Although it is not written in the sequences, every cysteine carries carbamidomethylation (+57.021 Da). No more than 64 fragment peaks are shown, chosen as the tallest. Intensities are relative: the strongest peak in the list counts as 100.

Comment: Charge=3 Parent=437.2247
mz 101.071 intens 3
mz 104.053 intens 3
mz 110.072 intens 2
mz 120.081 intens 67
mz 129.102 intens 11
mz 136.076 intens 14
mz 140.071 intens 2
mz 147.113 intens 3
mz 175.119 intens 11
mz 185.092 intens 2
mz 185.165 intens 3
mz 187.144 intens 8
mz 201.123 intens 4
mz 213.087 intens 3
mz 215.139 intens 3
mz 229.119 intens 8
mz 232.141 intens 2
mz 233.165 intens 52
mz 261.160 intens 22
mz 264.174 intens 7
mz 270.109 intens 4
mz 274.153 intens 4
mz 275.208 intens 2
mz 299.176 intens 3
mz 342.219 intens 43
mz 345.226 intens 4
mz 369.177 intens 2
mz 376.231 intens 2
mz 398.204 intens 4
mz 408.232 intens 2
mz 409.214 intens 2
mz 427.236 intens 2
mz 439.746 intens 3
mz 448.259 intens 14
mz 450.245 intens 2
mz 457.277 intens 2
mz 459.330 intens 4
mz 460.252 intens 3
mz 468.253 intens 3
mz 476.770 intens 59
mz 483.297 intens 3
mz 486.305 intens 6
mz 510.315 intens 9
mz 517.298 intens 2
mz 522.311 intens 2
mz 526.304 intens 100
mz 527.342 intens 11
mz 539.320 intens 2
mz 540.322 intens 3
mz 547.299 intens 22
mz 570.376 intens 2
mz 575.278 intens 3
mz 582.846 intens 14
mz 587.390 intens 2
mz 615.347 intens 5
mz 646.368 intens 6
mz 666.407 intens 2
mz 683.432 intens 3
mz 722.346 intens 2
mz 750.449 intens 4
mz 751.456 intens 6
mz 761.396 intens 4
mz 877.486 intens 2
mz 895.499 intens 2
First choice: KNTIMFDDIGR, 99%
PTMs: none | Formula: C56H92N16O18S | Monoisotopic mass: 1308.6496 Da | Matched intensity: 16% | Cleavages seen: 7 of 10 | Protein: Ubiquitin-like domain-containing CTD phosphatase 1 (Ublcp1, Q8BGR9) | Position in protein: 246-256 | Neutral mass: 1308.652 Da | Residues whose order the peaks leave open: K1-I4
Fragment annotation:
mz,ion
104.053,immonium M
120.081,immonium F
175.119,y1
232.141,y2
345.226,y3
457.277,b4
460.252,y4
575.278,y5
722.346,y6
Looks chimeric with: LDVPFQR [z=2] - b2 229.119, y3 450.245, y4 547.299, y5 646.368, y6 761.396

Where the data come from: This sample is of Mus musculus origin. Proximal and distal colonic epithelium of healthy wild-type mice were compared using a combined metabolomics, lipidomics and proteomics workflow. Each colon region was sampled from four mice in three biopsies each. The proteomics data are label-free. MTBE/MeOH/NH4Cl extraction; protein pellet lysed in urea, reduced, alkylated, trypsin digested, C18 desalted; nanoLC Q Exactive HF-X, DDA, positive mode. Recorded for this sample: genotype: wild type; health: healthy. The sample was digested using trypsin. Which instrument and fragmentation? Q Exactive HF-X and HCD.